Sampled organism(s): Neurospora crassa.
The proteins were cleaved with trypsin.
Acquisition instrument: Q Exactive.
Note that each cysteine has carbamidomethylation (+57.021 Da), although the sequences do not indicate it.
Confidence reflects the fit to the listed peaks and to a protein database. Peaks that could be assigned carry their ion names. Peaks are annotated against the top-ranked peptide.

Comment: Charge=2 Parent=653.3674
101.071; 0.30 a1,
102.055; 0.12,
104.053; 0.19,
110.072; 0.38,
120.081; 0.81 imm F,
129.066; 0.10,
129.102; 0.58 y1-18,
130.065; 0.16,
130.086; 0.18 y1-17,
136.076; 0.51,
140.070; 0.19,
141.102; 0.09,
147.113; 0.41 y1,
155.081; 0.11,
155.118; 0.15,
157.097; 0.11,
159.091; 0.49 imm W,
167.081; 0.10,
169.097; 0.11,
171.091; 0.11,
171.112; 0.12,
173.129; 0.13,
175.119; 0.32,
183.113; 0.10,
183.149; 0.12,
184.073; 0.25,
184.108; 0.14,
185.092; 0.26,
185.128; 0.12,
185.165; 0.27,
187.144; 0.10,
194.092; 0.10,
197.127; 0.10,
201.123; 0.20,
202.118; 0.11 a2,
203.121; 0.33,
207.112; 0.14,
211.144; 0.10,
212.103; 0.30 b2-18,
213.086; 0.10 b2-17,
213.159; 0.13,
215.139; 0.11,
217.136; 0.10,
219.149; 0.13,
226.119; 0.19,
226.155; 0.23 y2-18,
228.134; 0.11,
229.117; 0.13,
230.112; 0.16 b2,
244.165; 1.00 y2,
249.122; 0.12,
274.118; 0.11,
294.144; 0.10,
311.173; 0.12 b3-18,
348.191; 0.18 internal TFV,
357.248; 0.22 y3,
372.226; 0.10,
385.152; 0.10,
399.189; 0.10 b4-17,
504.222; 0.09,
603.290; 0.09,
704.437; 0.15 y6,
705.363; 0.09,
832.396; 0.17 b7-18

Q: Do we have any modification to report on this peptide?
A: No modifications to list.

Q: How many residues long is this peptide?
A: The peptide is 11 residues long.

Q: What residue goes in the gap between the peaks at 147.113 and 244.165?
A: The spacing comes out at 97.052. That corresponds to proline (P), residue mass 97.053.

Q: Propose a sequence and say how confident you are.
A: QTVSWTFVLPK (near certain)

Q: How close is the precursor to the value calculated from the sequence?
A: Calculated m/z 653.3637 implies an error of +5.6 ppm.